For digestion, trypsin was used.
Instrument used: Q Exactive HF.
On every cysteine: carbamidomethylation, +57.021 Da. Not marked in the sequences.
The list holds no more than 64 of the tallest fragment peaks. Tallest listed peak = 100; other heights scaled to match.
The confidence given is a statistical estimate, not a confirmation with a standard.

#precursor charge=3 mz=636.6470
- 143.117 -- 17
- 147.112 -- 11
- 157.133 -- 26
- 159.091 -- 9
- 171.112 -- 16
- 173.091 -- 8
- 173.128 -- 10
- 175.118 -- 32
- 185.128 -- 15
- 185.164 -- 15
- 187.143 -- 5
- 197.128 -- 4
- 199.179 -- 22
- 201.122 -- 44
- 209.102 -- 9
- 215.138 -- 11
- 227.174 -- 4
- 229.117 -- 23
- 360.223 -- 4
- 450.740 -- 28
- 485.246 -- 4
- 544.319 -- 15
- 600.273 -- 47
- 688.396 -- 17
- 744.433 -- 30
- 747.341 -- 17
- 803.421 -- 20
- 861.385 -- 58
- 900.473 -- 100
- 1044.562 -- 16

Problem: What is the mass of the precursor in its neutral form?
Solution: Applying (m/z − 1.00728) × 3 yields 1906.919 Da.

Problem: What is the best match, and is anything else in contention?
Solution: HAYLDFNFPDTQVNVK
Assignment confidence: 0.99

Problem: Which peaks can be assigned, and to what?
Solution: y1 = 147.112 | y3 = 360.223 | y6 = 688.396 | y7 = 803.421 | y8 = 900.473 | y8^2 = 450.740 | b2 = 209.102 | b4 = 485.246 | b5 = 600.273 | b6 = 747.341 | b7 = 861.385 | int LD-CO = 201.122 | int LD = 229.117